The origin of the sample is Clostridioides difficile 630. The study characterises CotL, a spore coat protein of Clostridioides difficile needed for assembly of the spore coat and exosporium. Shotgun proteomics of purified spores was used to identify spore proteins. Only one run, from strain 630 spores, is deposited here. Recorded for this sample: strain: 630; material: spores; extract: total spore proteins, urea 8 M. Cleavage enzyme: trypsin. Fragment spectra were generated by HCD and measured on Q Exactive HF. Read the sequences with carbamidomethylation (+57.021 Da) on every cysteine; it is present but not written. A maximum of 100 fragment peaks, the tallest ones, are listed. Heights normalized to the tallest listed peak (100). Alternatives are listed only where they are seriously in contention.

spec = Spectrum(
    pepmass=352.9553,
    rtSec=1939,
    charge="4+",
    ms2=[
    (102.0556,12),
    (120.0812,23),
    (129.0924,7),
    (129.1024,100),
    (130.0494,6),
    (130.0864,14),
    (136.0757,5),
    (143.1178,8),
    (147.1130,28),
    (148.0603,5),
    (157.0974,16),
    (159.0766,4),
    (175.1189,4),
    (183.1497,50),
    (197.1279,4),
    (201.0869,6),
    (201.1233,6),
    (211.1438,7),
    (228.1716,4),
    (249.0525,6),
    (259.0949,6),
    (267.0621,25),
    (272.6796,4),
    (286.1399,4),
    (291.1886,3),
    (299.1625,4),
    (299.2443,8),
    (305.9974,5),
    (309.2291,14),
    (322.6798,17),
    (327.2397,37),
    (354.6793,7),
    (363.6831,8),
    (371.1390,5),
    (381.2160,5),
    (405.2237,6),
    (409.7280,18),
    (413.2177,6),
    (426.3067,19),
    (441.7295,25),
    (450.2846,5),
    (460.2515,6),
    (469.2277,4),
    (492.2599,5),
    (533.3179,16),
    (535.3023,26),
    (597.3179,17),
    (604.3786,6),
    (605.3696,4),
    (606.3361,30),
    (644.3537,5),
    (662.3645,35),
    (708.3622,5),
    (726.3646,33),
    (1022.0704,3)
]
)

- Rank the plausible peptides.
  KVVVTGVEM[Oxidation]FRK 99%

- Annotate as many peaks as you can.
  imm E: 102.0556
imm F: 120.0812
y1-H2O: 129.1024
y1-NH3: 130.0864
y1: 147.1130
b2-NH3: 211.1438
b2: 228.1716
internal GVE: 286.1399
y4^2: 299.1625
a3: 299.2443
b3-H2O: 309.2291
b3: 327.2397
y5-H2O^2: 354.6793
y5^2: 363.6831
y7-CH4SO^2: 409.7280
y6^2: 413.2177
b4: 426.3067
y7^2: 441.7295
y3: 450.2846
y8-CH4SO^2: 460.2515
y8^2: 492.2599
y4-CH4SO: 533.3179
y4: 597.3179
y5-CH4SO: 662.3645
y5-H2O: 708.3622
y5: 726.3646